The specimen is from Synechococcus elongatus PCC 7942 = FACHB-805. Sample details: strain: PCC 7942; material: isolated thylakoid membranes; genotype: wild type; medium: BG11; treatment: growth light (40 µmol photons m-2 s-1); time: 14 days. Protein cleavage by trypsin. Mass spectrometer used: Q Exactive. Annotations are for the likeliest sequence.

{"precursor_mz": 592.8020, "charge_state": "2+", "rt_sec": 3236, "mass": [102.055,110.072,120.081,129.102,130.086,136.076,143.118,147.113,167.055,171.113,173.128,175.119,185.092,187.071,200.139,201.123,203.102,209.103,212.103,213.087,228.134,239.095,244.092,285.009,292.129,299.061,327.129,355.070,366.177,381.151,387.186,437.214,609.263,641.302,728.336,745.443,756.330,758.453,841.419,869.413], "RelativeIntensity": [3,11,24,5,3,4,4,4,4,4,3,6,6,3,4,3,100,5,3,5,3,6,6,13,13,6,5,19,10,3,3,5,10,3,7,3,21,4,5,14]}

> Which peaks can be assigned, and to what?
* 110.072 = Imm-H
* 120.081 = Imm-F
* 185.092 = y2-18
* 201.123 = a2
* 203.102 = y2
* 209.103 = internal HA
* 244.092 = internal AGD
* 366.177 = b3
* 381.151 = internal DHAG
* 437.214 = b4
* 609.263 = b6
* 728.336 = a7
* 756.330 = b7
* 841.419 = a8
* 869.413 = b8

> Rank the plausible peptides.
LDHAGDFIIPS
Confidence: 0.99

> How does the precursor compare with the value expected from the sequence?
The m/z calculates to 592.8009, so the error is +1.8 ppm.

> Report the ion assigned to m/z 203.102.
The ion at m/z 203.102 is y2, corresponding to the last 2 residues (PS), charge 1+.

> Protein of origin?
Photosystem I reaction center subunit III (psaF, P31083, Synechococcus sp.), residues 75 to 85.